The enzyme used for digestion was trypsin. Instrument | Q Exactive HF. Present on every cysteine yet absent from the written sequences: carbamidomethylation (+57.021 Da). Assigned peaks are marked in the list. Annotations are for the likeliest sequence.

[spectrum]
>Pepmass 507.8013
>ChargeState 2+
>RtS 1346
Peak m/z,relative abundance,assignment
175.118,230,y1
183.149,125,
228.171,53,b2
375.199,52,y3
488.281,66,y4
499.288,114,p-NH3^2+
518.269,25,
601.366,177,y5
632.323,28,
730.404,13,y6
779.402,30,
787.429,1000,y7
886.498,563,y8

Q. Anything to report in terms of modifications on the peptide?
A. No modifications to list.

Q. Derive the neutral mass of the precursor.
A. Result 1013.588 Da; calc: (m/z − 1.00728) × 2.

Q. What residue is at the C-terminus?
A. Residue: arginine (R).

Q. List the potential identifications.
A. KVGELIAER
Posterior probability: 0.99

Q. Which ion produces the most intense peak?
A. m/z 787.429 is assigned as y7, that is, the last 7 residues (GELIAER), charge 1+.